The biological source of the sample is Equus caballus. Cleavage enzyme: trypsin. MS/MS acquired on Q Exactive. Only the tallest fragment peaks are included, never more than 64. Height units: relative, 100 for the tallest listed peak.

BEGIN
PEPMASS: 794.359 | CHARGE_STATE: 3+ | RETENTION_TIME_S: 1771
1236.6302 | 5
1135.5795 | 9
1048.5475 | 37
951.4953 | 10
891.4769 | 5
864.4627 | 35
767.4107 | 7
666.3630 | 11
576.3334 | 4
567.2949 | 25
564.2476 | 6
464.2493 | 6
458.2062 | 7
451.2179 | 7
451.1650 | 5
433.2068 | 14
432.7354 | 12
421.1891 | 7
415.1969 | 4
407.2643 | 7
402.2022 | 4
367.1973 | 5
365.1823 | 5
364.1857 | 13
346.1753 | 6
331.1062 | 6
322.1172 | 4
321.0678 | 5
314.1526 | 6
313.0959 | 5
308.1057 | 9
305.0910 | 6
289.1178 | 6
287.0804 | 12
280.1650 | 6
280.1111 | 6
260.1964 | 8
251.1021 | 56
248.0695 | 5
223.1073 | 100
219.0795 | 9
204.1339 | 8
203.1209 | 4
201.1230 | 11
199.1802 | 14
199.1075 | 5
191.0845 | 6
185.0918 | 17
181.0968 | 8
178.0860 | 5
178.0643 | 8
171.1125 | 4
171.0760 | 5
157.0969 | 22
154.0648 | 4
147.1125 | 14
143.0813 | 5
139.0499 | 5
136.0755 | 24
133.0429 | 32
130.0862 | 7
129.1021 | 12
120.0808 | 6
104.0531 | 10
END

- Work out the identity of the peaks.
  147.1125 is y1, 260.1964 is y2, 407.2643 is y3, 204.1339 is y3^2+, 567.2949 is y4, 666.3630 is y5, 767.4107 is y6, 864.4627 is y7, 432.7354 is y7^2+, 951.4953 is y8, 1048.5475 is y9, 1135.5795 is y10, 1236.6302 is y11, 251.1021 is b2, 364.1857 is b3, 451.2179 is b4, 129.1021 is y1-H2O, 130.0862 is y1-NH3, 346.1753 is b3-H2O, 433.2068 is b4-H2O, 564.2476 is b5-H2O, 223.1073 is a2, 157.0969 is internal-VG, 171.1125 is internal-PT-CO, 181.0968 is internal-PT-H2O, 185.0918 is internal-SP, 191.0845 is internal-SM-CO, 199.1075 is internal-PT, 201.1230 is internal-LS, 219.0795 is internal-SM, 248.0695 is internal-SC[Carbamidomethyl], 280.1111 is internal-C[Carbamidomethyl]F-CO, 287.0804 is internal-GSC[Carbamidomethyl]-H2O, 305.0910 is internal-GSC[Carbamidomethyl], 308.1057 is internal-C[Carbamidomethyl]F, 321.0678 is internal-C[Carbamidomethyl]C[Carbamidomethyl], 421.1891 is internal-C[Carbamidomethyl]FL, 458.2062 is internal-PTVC[Carbamidomethyl], 104.0531 is imm. M, 120.0808 is imm. F, 133.0429 is imm. C(cam), 136.0755 is imm. Y

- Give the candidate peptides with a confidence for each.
  1) SYLSMVGSC[Carbamidomethyl]C[Carbamidomethyl]TSPSPTVC[Carbamidomethyl]FLK (prob. 99%)

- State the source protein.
  Vitamin D-binding protein (GC, F6T0P6), residues 195 to 215.

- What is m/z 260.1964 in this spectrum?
  m/z 260.1964 represents y2, namely the last 2 residues (LK), charge 1+.

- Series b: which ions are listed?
  b2, b3 and b4.